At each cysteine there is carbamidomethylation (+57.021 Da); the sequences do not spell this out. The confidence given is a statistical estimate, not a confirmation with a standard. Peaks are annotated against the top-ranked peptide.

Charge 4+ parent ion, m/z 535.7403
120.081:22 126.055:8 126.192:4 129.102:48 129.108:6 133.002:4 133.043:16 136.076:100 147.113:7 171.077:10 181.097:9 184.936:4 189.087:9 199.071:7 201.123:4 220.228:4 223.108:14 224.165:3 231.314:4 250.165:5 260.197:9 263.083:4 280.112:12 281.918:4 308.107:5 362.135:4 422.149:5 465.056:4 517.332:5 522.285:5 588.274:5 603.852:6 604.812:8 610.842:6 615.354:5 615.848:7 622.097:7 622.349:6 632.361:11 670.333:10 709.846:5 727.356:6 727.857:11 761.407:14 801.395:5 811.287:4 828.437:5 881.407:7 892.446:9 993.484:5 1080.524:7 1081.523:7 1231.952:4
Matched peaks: 120.081 = Imm-F; 129.102 = y1-H2O; 133.043 = Imm-C(cam); 136.076 = Imm-Y; 147.113 = y1; 189.087 = a2; 199.071 = b2-H2O; 250.165 = y4-H2O 2+; 260.197 = y2; 280.112 = internal CF-CO; 308.107 = internal CF; 362.135 = b3-H2O; 422.149 = internal CFN; 517.332 = y4; 604.812 = y10 2+; 632.361 = y5; 670.333 = y11 2+; 727.356 = y12 2+; 727.857 = y12 2+ iso1; 761.407 = y6; 892.446 = y7; 993.484 = y8; 1080.524 = y9; 1081.523 = y9 iso1
Rank 1: ESYCFNMKSTMEDEKLK
Probability: 99%
Modified residues: only the fixed ones | Error: -0.1 ppm | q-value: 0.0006 | Precursor neutral mass: 2138.932 Da | Residues whose order the peaks leave open: E1-F5, E14-K15

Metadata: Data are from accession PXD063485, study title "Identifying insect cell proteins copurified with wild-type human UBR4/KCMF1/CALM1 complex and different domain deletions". The sample is from Trichoplusia ni. Conditions of this sample: strain: High Five cells; material: purified recombinant human UBR4/KCMF1/CALM1 complex with copurified insect proteins; extract: HisTrap affinity and size-exclusion purification. Proteins were proteolysed with Asp-N. Recorded with HCD fragmentation (instrument: Orbitrap Exploris 480).